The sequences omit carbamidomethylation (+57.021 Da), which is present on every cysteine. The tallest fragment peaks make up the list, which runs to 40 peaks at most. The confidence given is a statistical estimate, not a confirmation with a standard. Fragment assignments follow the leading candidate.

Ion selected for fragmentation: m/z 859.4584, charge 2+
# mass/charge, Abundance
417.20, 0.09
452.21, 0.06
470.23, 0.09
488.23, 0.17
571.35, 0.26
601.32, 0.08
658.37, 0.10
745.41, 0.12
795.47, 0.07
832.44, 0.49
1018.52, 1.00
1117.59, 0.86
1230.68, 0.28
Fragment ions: 571.35 is y5 | 658.37 is y6 +S | 745.41 is y7 +S | 832.44 is y8 +S | 1018.52 is y9 +W | 1117.59 is y10 +V | 1230.68 is y11 +I | 488.23 is b5 | 601.32 is b6 +I | 470.23 is b5-H2O | 417.20 is internal LSSE
Suggested sequence: ALSSEIVWSSSPDVLK (strong)
Modified residues: none | Precursor mass error: +5.1 ppm | Backbone bonds with an ion: 7 of 15 | Precursor neutral mass: 1716.902 Da

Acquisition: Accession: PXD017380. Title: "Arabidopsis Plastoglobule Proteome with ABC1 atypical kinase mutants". The sample was sourced from Arabidopsis thaliana. Conditions of this sample: strain: Col-0; time: 2.5 weeks growth; medium: soil, 16 hour photoperiod. Cleaved with trypsin. For these measurements the instrument was Q Exactive.